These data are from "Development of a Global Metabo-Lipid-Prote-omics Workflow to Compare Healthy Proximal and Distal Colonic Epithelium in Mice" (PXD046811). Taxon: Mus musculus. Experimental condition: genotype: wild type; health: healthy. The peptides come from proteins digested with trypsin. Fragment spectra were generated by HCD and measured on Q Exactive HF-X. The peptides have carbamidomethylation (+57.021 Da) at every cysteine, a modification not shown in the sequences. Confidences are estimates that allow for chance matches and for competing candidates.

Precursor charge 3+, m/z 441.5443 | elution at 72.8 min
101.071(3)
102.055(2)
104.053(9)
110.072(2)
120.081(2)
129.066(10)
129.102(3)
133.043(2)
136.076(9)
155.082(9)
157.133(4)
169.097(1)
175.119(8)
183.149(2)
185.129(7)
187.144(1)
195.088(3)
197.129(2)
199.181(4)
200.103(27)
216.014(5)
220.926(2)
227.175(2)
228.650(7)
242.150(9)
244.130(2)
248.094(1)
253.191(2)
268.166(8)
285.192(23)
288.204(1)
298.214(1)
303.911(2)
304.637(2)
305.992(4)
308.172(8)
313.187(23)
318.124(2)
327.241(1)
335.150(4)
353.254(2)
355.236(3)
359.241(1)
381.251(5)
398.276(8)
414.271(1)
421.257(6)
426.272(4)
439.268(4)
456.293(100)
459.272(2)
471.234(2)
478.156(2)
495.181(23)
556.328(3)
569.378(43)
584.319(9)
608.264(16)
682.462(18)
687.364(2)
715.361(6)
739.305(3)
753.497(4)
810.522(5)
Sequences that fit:
1) GHLLYMLCCR - 99%
Mods: only the fixed ones; Molecular formula: C56H91N17O14S3; Calculated monoisotopic mass: 1321.6094 Da; Error: +1.3 ppm; Intensity explained: 24%; Backbone bonds with an ion: 8 of 9; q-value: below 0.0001; Measured neutral mass: 1321.611 Da
Labelled peaks:
* 495.181 = y3
* 608.264 = y4
* 136.076 = immonium Y
* 104.053 = immonium M
* 584.319 = b5
* 175.119 = y1
* 308.172 = b3
* 421.257 = b4
* 715.361 = b6
* 335.150 = y2
* 195.088 = b2
* 556.328 = a5
* 739.305 = y5
* 478.156 = y3-17
* 110.072 = immonium H
* 133.043 = immonium C(cam)
* 304.637 = y4(2+)
* 687.364 = a6
* 318.124 = y2-17
* 248.094 = y3(2+)
Another precursor seems to contribute: AGALLPAIR, 2+, precursor 441.28. Ions: b2 129.066, b3 200.103, y2 288.204, b4 313.187, y3 359.241, b5 426.272, y4 456.293, y5 569.378, y6 682.462, y7 753.497, y8 810.522